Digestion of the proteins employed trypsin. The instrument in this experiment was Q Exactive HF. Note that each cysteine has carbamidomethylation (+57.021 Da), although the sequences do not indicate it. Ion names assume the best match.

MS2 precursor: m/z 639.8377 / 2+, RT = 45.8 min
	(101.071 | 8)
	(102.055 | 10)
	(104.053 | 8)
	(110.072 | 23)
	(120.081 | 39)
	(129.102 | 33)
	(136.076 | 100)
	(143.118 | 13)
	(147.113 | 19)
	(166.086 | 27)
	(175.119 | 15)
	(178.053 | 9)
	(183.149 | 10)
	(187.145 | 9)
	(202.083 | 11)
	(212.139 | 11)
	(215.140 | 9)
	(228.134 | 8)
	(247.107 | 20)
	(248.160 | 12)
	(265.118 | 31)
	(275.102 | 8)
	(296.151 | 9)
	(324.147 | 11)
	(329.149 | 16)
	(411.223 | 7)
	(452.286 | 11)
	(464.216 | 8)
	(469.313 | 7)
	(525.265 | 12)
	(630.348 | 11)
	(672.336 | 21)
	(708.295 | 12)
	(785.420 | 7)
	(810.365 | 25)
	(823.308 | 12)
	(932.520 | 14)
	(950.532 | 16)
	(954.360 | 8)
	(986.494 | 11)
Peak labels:
| m/z | ion |
|---|---|
| 166.09 | y1 +F |
| 329.15 | y2 +Y |
| 810.37 | y7 |
| 469.31 | b4 |
| 950.53 | b9 |
| 452.29 | b4-NH3 |
| 932.52 | b9-H2O |
| 101.07 | immonium Q |
| 102.06 | immonium E |
| 120.08 | immonium F |
| 136.08 | immonium Y |
Match: KLVQPPEGTYF
Estimated confidence: probable, 90%
PTMs: none
Formula: C61H91N13O17
Calculated monoisotopic mass: 1277.6656 Da
Precursor mass error: -3.7 ppm
Share of listed intensity explained: 42%
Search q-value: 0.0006
Observed mass: 1277.661 Da
Order not shown by the fragments: K1-Q4, P5-T9